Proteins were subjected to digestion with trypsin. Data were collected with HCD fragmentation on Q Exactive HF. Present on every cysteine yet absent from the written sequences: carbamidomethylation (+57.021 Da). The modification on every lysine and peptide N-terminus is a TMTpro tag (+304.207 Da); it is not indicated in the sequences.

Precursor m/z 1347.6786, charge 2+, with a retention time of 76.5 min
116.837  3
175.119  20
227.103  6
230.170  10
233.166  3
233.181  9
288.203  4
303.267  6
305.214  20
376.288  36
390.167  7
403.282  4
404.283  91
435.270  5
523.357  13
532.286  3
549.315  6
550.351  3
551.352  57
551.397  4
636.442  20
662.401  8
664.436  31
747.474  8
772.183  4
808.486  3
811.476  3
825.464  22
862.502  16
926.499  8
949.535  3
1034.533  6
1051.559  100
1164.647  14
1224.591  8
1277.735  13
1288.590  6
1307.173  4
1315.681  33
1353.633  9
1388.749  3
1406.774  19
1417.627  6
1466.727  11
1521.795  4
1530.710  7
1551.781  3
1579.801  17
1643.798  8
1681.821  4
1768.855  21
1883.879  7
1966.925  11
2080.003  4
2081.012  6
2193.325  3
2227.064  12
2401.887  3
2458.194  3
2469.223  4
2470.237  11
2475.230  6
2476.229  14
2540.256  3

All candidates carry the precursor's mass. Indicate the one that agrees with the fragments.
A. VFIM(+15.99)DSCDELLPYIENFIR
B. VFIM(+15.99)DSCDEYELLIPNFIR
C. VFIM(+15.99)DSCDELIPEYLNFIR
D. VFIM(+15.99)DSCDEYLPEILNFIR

Candidate C. The b and y ion matches total 21 for A, 17 for B, 23 for C and 18 for D.

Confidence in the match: 99%
Annotated peaks: y(8) = 1051.559, b(1) = 404.283, b(2) = 551.352, a(1) = 376.288, p-CH4SO²⁺ = 1315.681, b(3) = 664.436, y(6) = 825.464, y(14) = 1768.855, a(3) = 636.442, whole tag = 305.214, y(1) = 175.119, y(11) = 1406.774, b(11)-CH4SO = 1579.801, b(5)-CH4SO = 862.502, y(9) = 1164.647, y(10) = 1277.735, a(2) = 523.357, y(18)-CH4SO = 2227.064, y(16)-CH4SO = 1966.925, b(9)-CH4SO = 1353.633, b(8)-CH4SO = 1224.591, b(5) = 926.499, b(4)-CH4SO = 747.474, b(11) = 1643.798, y(5) = 662.401, b(10) = 1530.710, y(15) = 1883.879, int PEY = 390.167, y(8)-NH3 = 1034.533, b(8) = 1288.590, y(4) = 549.315, int PE = 227.103, b(9) = 1417.627, y(17)-CH4SO+i = 2081.012, y(3) = 435.270, y(13) = 1681.821, y(12) = 1521.795, y(2) = 288.203, y(17)-CH4SO = 2080.003, b(6)-CH4SO = 949.535, y(11)-H2O = 1388.749, b(4) = 811.476, y(4)-NH3 = 532.286